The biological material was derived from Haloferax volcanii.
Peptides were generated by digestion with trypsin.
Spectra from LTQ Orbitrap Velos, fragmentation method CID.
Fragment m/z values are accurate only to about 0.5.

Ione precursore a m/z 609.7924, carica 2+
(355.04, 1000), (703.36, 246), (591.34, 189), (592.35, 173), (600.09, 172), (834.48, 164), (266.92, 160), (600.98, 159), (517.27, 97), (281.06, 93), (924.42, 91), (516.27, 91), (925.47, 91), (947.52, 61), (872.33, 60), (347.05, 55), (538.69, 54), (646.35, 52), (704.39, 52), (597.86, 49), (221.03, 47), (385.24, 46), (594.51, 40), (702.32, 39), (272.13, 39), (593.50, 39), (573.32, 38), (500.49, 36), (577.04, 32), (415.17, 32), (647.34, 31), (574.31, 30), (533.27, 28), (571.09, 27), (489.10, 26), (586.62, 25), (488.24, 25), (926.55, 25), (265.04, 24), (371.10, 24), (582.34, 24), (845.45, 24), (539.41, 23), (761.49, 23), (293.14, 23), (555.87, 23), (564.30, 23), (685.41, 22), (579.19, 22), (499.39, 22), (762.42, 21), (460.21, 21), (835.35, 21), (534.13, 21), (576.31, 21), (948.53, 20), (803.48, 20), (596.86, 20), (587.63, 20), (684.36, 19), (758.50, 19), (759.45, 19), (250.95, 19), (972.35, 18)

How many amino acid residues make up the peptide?
The peptide has 12 residues.

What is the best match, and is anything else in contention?
AAEIMGEGIGDR - 99%

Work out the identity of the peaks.
460.21 (y4) | 517.27 (y5) | 646.35 (y6) | 703.36 (y7) | 834.48 (y8) | 947.52 (y9) | 385.24 (b4) | 516.27 (b5) | 573.32 (b6) | 702.32 (b7) | 685.41 (y7-18) | 684.36 (b7-18) | 488.24 (a5) | 704.39 (y7+i) | 835.35 (y8+i) | 948.53 (y9+i)

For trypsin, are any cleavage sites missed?
It has none.